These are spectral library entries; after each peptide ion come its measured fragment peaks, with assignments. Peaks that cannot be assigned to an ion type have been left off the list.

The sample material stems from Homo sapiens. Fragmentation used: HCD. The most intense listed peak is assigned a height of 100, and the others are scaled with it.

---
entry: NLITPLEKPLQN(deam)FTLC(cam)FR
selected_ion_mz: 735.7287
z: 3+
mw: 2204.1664
mz_array: [175.119, 183.149, 187.144, 200.139, 211.144, 215.139, 227.175, 228.134, 240.134, 242.149, 258.145, 312.193, 340.187, 341.220, 441.235, 442.268, 468.281, 648.823, 696.347, 712.870, 777.394, 833.935, 843.414, 882.463, 932.984, 958.442, 989.537, 1086.502, 1296.643, 1424.735, 1553.777]
intensity_array: [3, 12, 4, 77, 16, 12, 4, 54, 18, 3, 4, 4, 20, 25, 6, 5, 17, 6, 5, 16, 4, 7, 7, 57, 36, 15, 5, 5, 100, 13, 5]
label: ["y1", "internal PL-CO", "internal IT-CO", "a2", "internal PL", "internal IT", "internal LI", "b2", "internal EK-H2O", "internal LQ", "internal EK", "internal ITP", "internal PLE", "b3", "internal TPLE", "b4", "internal PLEK", "y10 2+", "y5", "y11 2+", "y12 2+", "y13 2+", "y6", "y14 2+", "y15 2+", "y7", "y16 2+", "y8", "y10", "y11", "y12"]
How sure: 98%

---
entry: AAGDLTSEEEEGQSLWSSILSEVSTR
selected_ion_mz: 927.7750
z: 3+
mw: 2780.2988
mz_array: [200.103, 201.123, 215.139, 217.082, 229.118, 244.095, 270.146, 276.167, 288.155, 315.130, 363.199, 400.221, 428.215, 462.267, 511.252, 529.266, 591.310, 678.344, 745.338, 791.427, 874.382, 904.517, 991.548, 1003.422, 1060.564, 1078.579, 1114.459, 1132.466, 1264.658, 1377.744, 1386.574, 1499.658, 1517.675]
intensity_array: [3, 11, 5, 6, 6, 4, 14, 10, 8, 16, 25, 6, 11, 28, 7, 12, 24, 83, 9, 100, 8, 25, 46, 9, 6, 78, 6, 11, 43, 8, 16, 9, 6]
label: ["b3", "internal SL", "internal LT", "internal SE", "internal DL", "internal AGD", "internal SSI-H2O", "y2", "internal SSI", "b4", "y3", "a5", "b5", "y4", "b6-H2O", "b6", "y5", "y6", "b8", "y7", "b9", "y8", "y9", "b10", "y10-H2O", "y10", "b11-H2O", "b11", "y11", "y12", "b14-H2O", "b15-H2O", "b15"]
How sure: 99%

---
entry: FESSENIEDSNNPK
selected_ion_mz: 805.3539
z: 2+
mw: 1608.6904
mz_array: [102.055, 120.081, 129.103, 130.086, 147.113, 157.060, 175.071, 199.071, 200.139, 217.082, 226.082, 226.155, 228.134, 244.093, 244.165, 249.123, 277.118, 286.102, 304.114, 331.123, 341.182, 346.139, 358.207, 364.150, 418.158, 433.170, 455.222, 472.251, 559.285, 657.278, 674.312, 785.339, 786.329, 803.351, 916.437, 1013.455, 1030.478, 1333.581]
intensity_array: [23, 100, 17, 5, 13, 5, 7, 10, 3, 7, 3, 8, 2, 8, 30, 55, 40, 14, 2, 6, 7, 7, 8, 7, 2, 3, 3, 7, 25, 5, 18, 8, 5, 41, 12, 5, 14, 6]
label: ["E immonium", "F immonium", "y1-H2O", "y1-NH3", "y1", "internal SS-H2O", "internal SS", "internal ES-H2O", "internal NI-CO", "internal ES", "internal EN-H2O", "y2-H2O", "internal NI", "internal EN", "y2", "a2", "b2", "internal ESS-H2O", "internal ESS", "internal SEN", "y3-NH3", "b3-H2O", "y3", "b3", "internal SSEN", "b4-H2O", "y4-NH3", "y4", "y5", "y6-NH3", "y6", "y7-H2O", "y7-NH3", "y7", "y8", "y9-NH3", "y9", "y12"]
How sure: 99%

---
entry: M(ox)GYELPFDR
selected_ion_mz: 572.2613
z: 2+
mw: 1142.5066
mz_array: [120.081, 136.076, 141.066, 175.119, 177.070, 205.065, 265.117, 290.146, 293.113, 304.129, 340.133, 368.129, 433.170, 437.215, 497.169, 517.239, 534.267, 540.261, 546.258, 563.750, 647.352, 758.387, 776.395, 939.453, 996.475]
intensity_array: [26, 31, 4, 26, 5, 19, 2, 3, 4, 12, 3, 33, 3, 5, 17, 5, 100, 24, 4, 4, 40, 6, 60, 21, 17]
label: ["F immonium", "Y immonium", "b2-CH4SO", "y1", "a2", "b2", "internal YE-CO", "y2", "internal YE", "b3-CH4SO", "a3", "b3", "b4-CH4SO", "y3", "b4", "y4-NH3", "y4", "precursor-CH4SO 2+", "b5-CH4SO", "precursor-NH3 2+", "y5", "y6-H2O", "y6", "y7", "y8"]
How sure: 99%

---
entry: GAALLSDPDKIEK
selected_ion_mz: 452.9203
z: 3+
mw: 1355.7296
mz_array: [129.067, 129.103, 130.087, 143.083, 147.114, 157.135, 173.130, 175.073, 185.130, 199.182, 200.104, 201.125, 203.068, 213.089, 227.177, 258.147, 276.158, 285.194, 298.143, 298.215, 313.188, 316.153, 341.184, 356.209, 365.213, 389.241, 422.727, 447.250, 466.244, 513.780, 517.340, 522.786, 579.329, 583.313, 614.848, 632.363, 711.407, 729.419, 844.448, 913.470, 931.481, 1044.566]
intensity_array: [58, 18, 12, 3, 19, 49, 12, 6, 31, 30, 53, 12, 8, 7, 12, 5, 6, 12, 11, 3, 9, 10, 13, 6, 64, 7, 18, 2, 40, 8, 18, 87, 28, 13, 27, 6, 8, 100, 24, 5, 65, 23]
label: ["b2", "y1-H2O", "y1-NH3", "internal AA", "y1", "internal AL-CO", "internal LS-CO", "internal SD-CO", "internal AL", "internal LL-CO", "b3", "internal LS", "internal SD", "internal DP", "internal LL", "y2-H2O", "y2", "a4", "internal LSD-H2O", "internal ALL", "b4", "internal LSD", "internal PDK", "y6-H2O 2+", "y6 2+", "y3", "y7 2+", "precursor-NH3 3+", "y8 2+", "y9-H2O 2+", "y4", "y9 2+", "y10 2+", "internal PDKIE", "y11 2+", "y5", "y6-H2O", "y6", "y7", "y8-H2O", "y8", "y9"]
How sure: 99%